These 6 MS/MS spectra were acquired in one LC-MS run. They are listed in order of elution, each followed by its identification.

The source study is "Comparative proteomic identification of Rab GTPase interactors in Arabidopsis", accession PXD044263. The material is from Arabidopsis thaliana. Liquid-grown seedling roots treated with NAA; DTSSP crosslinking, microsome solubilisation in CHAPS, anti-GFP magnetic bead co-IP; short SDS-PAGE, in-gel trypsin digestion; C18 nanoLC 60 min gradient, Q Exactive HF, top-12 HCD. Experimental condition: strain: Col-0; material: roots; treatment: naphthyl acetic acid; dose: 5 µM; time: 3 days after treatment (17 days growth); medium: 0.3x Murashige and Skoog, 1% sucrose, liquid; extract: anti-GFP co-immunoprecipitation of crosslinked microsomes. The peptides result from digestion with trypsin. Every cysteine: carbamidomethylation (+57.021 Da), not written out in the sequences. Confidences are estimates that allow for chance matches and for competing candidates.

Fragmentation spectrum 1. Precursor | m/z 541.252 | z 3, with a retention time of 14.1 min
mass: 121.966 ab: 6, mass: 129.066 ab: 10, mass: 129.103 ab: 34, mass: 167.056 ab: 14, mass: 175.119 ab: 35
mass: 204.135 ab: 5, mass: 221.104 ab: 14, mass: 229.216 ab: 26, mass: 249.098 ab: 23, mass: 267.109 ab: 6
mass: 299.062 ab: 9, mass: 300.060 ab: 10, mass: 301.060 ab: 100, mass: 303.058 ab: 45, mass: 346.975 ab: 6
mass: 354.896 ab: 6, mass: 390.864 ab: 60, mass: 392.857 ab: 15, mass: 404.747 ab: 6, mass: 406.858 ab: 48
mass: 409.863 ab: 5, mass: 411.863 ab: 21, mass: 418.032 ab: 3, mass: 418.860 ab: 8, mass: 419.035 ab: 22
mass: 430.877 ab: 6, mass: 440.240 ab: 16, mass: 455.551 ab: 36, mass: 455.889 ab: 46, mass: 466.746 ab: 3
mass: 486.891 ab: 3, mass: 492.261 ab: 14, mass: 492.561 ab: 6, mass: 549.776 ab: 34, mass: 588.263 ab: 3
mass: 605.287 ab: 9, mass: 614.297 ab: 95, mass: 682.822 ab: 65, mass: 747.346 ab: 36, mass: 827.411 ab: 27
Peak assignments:
- y1 +R, 175.12
- y3 +HQ, 440.24
- y7, 827.41
- y8(2+) +R, 492.26
- y9(2+) +D, 549.78
- y10(2+) +E, 614.30
- y11(2+) +H, 682.82
- y11(3+), 455.55
- y12(2+) +E, 747.35
- b2 +GA, 129.07
- y10-18(2+), 605.29
- y11(3+) M+1, 455.89
Peptide call: GAEHEDRANTTHQR
Certainty: firm
Mods: none

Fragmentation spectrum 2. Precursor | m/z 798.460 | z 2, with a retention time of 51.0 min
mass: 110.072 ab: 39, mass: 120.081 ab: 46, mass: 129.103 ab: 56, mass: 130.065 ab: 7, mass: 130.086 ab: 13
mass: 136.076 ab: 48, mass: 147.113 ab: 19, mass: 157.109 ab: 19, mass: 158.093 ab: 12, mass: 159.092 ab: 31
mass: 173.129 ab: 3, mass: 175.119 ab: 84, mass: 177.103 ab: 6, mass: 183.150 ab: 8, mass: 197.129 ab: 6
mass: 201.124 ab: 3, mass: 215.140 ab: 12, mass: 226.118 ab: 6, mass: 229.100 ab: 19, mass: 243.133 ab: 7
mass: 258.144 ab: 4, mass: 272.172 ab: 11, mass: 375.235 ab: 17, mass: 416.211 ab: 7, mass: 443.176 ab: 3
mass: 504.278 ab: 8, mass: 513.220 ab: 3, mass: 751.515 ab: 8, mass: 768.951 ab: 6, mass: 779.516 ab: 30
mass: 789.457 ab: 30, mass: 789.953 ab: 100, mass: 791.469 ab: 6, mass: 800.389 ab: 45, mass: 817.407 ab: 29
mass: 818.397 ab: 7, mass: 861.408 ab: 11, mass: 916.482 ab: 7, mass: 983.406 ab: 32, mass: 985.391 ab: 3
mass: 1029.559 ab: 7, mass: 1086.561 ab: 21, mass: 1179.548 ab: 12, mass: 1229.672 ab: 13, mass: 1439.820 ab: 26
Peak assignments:
- y1 +R, 175.12
- y3 +TV, 375.24
- y4 +E, 504.28
- y7 +PSE, 817.41
- y8 +V, 916.48
- y9 +L, 1029.56
- y11 +SL, 1229.67
- y13 +PI, 1439.82
- b7, 779.52
- y1-18, 157.11
- y1-17, 158.09
- y7-17, 800.39
- a7, 751.52
- p-18(2+), 789.46
- p-17(2+), 789.95
- IS-28 internal, 173.13
- VP internal, 197.13
- IS internal, 201.12
- PSEE internal, 443.18
Peptide call: RPISLLVPSEETVR
Certainty: firm
Mods: none

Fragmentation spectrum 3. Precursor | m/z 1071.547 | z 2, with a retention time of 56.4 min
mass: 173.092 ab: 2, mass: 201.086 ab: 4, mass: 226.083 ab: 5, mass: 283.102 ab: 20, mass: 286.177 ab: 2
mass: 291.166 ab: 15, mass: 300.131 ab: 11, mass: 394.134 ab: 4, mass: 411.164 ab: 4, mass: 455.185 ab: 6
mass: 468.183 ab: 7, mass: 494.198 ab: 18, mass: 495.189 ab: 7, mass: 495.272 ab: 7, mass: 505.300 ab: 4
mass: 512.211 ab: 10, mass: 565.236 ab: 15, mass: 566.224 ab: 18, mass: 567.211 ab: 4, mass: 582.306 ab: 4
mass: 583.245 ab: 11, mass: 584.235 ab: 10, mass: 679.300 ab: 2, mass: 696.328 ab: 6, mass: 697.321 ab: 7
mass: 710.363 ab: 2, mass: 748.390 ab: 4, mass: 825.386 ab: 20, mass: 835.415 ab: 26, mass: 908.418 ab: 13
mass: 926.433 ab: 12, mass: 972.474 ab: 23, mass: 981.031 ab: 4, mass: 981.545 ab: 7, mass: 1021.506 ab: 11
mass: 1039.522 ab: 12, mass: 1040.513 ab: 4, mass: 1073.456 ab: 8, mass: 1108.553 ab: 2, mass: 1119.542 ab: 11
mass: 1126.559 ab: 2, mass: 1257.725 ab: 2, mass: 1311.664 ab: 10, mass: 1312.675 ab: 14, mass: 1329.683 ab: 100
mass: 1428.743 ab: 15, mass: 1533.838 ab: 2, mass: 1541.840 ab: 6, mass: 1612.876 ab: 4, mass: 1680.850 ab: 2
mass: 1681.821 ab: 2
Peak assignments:
- y3 +SGK, 291.17
- y5 +TI, 505.30
- y7 +QD, 748.39
- y8 +S, 835.42
- y9 +H, 972.47
- y10 +F, 1119.54
- y12 +PL, 1329.68
- y13 +V, 1428.74
- y14 +L, 1541.84
- y15 +A, 1612.88
- y12-18, 1311.66
- b2-18, 226.08
- b3-18, 283.10
- b4-18, 411.16
- b5-18, 512.21
- b6-18, 583.25
- b6-17, 584.24
- b7-18, 696.33
- b7-17, 697.32
- TA internal, 173.09
- TAL internal, 286.18
- NGQ internal, 300.13
- HSQD internal, 468.18
- PLFH internal, 495.27
- PLFHS internal, 582.31
- PLFHSQ internal, 710.36
- y12-18 M+1, 1312.68
Peptide call: ENGQTALVPLFHSQDTISGK
Certainty: firm
Mods: none

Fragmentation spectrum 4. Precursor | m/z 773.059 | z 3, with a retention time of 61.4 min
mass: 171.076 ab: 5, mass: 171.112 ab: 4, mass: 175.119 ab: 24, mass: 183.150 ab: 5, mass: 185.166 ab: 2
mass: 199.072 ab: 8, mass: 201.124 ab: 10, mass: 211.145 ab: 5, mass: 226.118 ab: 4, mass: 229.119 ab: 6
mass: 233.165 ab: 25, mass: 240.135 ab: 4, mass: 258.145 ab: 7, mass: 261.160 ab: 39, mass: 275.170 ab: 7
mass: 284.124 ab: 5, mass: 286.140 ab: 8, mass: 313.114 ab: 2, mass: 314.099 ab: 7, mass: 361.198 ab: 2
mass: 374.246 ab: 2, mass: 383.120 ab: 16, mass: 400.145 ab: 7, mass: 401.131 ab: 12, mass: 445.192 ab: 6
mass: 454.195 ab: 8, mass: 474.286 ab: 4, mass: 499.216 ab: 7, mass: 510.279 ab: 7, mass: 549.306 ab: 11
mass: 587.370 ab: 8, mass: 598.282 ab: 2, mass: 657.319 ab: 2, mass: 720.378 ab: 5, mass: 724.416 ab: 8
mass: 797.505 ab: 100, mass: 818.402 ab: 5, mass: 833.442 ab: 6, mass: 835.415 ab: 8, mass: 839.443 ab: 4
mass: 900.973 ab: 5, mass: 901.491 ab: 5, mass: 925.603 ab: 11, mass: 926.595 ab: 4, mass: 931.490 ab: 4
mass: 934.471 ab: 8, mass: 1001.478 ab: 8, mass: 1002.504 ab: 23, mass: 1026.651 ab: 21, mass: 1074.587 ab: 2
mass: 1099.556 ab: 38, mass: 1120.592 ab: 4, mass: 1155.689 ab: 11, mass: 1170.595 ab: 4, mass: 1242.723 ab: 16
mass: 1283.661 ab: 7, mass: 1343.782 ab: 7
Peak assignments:
- y1 +R, 175.12
- y2 +W, 361.20
- y3 +L, 474.29
- y4 +L, 587.37
- y6 +PI, 797.51
- y7 +K, 925.60
- y8 +T, 1026.65
- y9 +E, 1155.69
- y10 +S, 1242.72
- y11 +T, 1343.78
- y15(2+), 900.97
- b2-17, 199.07
- b3-18, 313.11
- b3-17, 314.10
- b4-18, 400.15
- b4-17, 401.13
- b5-18, 499.22
- b6-18, 598.28
- PI-28 internal, 183.15
- VE-28 internal, 201.12
- PI internal, 211.15
- VE internal, 229.12
Peptide call: QSDSVVENDTSETKPILLWR
Certainty: firm
Mods: none
Probable co-eluting peptide: LFLAPYDLTPTHR (2+, m/z 772.42): b2 261.16, b3 374.25, y4 510.28, y6 724.42, y7 839.44, y8 1002.50, y9 1099.56, y10 1170.60

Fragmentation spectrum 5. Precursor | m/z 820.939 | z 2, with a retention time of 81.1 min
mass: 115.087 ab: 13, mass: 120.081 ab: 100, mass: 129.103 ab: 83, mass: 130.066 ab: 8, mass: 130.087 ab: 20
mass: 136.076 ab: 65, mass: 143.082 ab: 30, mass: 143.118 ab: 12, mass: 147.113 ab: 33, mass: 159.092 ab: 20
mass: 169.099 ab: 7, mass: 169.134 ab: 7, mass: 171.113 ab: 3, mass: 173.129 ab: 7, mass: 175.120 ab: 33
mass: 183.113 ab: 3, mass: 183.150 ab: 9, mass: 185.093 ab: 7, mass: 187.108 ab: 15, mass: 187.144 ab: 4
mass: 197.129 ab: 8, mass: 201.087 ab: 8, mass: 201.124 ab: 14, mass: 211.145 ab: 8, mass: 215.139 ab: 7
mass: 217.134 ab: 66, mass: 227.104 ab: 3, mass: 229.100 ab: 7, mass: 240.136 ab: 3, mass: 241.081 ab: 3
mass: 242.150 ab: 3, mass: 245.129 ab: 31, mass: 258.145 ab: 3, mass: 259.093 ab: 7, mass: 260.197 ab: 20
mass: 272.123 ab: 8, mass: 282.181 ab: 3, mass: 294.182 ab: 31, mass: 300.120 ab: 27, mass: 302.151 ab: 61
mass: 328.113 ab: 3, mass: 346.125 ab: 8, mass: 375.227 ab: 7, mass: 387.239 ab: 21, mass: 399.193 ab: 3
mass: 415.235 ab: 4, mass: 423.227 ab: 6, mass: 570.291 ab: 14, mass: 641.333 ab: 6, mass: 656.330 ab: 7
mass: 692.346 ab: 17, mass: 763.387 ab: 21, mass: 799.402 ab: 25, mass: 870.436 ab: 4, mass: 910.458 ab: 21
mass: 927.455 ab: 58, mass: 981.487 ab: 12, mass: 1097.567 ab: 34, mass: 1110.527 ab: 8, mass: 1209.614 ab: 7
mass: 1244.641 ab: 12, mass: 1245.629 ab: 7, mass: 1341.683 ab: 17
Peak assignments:
- y1 +K, 147.11
- y2 +F, 294.18
- y3 +E, 423.23
- y4 +F, 570.29
- y5 +A, 641.33
- y7 +GT, 799.40
- y8 +A, 870.44
- y9 +G, 927.46
- y11 +GI, 1097.57
- y12 +F, 1244.64
- y13 +P, 1341.68
- b2 +VS, 187.11
- y1-18, 129.10
- y1-17, 130.09
- b2-18, 169.10
- b3-18, 282.18
- IGA internal, 242.15
- PFG internal, 302.15
- IPFG internal, 415.24
- Imm-F, 120.08
Peptide call: VSIPFGIGAGTAFEFK
Certainty: firm
Mods: none

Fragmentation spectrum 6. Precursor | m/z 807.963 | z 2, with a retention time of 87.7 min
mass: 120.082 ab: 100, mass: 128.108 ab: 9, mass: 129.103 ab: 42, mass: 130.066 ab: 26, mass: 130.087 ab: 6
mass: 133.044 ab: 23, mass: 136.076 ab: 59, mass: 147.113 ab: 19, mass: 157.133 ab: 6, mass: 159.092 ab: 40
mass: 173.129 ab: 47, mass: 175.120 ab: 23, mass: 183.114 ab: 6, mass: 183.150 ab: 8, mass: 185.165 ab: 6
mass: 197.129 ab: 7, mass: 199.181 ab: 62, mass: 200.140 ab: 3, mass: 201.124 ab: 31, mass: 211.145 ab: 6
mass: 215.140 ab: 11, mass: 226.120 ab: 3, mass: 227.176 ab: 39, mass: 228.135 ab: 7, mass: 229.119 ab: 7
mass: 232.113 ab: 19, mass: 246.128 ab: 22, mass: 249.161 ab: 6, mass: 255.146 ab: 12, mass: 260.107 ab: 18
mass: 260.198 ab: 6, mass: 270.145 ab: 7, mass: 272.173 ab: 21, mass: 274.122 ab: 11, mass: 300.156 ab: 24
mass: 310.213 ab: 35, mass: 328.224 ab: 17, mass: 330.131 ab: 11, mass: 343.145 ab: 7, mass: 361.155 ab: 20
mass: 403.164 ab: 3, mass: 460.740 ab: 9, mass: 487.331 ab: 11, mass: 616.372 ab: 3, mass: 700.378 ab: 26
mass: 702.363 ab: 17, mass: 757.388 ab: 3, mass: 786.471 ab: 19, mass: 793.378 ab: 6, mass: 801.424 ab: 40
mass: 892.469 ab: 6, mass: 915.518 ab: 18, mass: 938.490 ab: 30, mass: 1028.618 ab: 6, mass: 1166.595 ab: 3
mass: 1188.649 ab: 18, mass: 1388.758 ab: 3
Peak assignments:
- y1 +K, 147.11
- y2 +L, 260.20
- y4 +NI, 487.33
- y5 +E, 616.37
- y7 +GL, 786.47
- y8 +E, 915.52
- y9 +L, 1028.62
- y10 +C, 1188.65
- y12 +TV, 1388.76
- b2 +II, 227.18
- b3 +T, 328.22
- y1-18, 129.10
- y1-17, 130.09
- b3-18, 310.21
- a2, 199.18
- LEG internal, 300.16
- TVC-18 internal, 343.15
- TVC internal, 361.16
- CLE internal, 403.16
- Imm-C(cam), 133.04
Peptide call: IITVCLEGLENILK
Certainty: firm
Mods: only the fixed ones